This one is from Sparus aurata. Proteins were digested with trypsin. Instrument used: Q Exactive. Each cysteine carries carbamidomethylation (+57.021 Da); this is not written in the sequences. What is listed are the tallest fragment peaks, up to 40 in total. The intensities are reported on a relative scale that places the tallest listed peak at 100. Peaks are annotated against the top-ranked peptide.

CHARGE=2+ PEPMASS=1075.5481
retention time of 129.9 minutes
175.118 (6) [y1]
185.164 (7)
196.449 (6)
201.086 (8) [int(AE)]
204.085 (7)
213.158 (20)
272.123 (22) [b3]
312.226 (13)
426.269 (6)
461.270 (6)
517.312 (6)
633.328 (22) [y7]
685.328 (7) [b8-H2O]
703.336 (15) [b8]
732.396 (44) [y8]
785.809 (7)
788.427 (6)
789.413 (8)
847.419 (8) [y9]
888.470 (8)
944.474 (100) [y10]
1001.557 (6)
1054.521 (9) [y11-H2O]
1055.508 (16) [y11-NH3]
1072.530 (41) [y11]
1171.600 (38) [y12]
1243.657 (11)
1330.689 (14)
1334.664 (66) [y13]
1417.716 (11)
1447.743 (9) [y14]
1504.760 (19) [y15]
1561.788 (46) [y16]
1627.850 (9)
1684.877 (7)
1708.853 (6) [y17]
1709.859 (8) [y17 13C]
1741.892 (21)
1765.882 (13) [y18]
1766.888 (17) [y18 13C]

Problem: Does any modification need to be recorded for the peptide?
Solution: No.

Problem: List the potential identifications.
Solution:
  AAELGFGGIYVQPDVGGSGLSR 99%

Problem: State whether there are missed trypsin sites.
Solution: No missed sites.